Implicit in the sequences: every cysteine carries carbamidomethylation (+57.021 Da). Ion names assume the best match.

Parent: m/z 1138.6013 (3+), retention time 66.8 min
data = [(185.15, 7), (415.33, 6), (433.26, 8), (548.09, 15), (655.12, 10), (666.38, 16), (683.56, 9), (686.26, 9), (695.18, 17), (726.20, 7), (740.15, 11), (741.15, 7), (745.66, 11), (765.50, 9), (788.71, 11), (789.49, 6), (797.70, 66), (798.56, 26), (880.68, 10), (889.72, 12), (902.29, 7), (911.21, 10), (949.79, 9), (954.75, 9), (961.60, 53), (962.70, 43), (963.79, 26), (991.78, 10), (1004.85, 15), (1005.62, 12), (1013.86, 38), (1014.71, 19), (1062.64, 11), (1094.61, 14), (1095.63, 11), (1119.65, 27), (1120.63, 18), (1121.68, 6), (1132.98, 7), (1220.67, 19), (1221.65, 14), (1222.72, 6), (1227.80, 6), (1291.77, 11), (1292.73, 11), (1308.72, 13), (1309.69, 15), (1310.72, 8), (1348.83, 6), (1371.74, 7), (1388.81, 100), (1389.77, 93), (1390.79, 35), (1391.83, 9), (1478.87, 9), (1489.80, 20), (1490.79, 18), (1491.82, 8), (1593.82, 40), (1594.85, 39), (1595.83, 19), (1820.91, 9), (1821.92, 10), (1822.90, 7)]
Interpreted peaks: 666.38 [y6]; 765.50 [y7 +V]; 961.60 [y9 +PV]; 1062.64 [y10 +T]; 1119.65 [y11 +G]; 1220.67 [y12 +T]; 1388.81 [y14 +PA]; 695.18 [y14²⁺]; 1489.80 [y15 +T]; 1820.91 [y18 +PSF]; 911.21 [y18²⁺]; 1094.61 [b9]; 548.09 [b9²⁺]; 1308.72 [b11 +VD]; 655.12 [b11²⁺]; 683.56 [b12²⁺ +G]; 1478.87 [b13 +L]; 740.15 [b13²⁺]; 1593.82 [b14 +D]; 797.70 [b14²⁺]; 889.72 [b16²⁺ +PS]; 1013.86 [b18²⁺ +FT]; 1371.74 [y14-NH3]; 1348.83 [b12-NH3]; 880.68 [b16-H2O²⁺]; 745.66 [y15²⁺ or b6]; 1291.77 [y13 or y25²⁺]; 1132.98 [prec-H2O³⁺]; 1095.63 [b9 iso1]; 1120.63 [y11 iso1]; 1221.65 [y12 iso1]; 1389.77 [y14 iso1]; 1490.79 [y15 iso1]; 1594.85 [b14 iso1]; 1821.92 [y18 iso1]
Candidate sequences:
  KRPIHLSFDVDGLDPSFTPATGTPVVGGLTYR - 0.99
Modifications: none
Calculated mass: 3412.7779 Da
Cleavages seen: 14 of 31
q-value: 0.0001
Source protein: Arginase-1 (ARG1, P05089)
Position in protein: 224-255
Observed mass: 3412.782 Da

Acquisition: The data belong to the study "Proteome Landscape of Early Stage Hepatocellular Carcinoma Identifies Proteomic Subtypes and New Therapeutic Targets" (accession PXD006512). The sample derives from Homo sapiens. Tissue lysed in T-PER, FASP tryptic digestion, high-pH reversed-phase tip fractionation into 6 fractions; nanoLC (C18, 78 min gradient) on Orbitrap Fusion, label-free DDA with HCD and ion-trap MS2. Digestion protease: trypsin. The instrument was Orbitrap Fusion, and the fragmentation method was HCD. Fragment masses are of low resolution, good to about 0.5 m/z.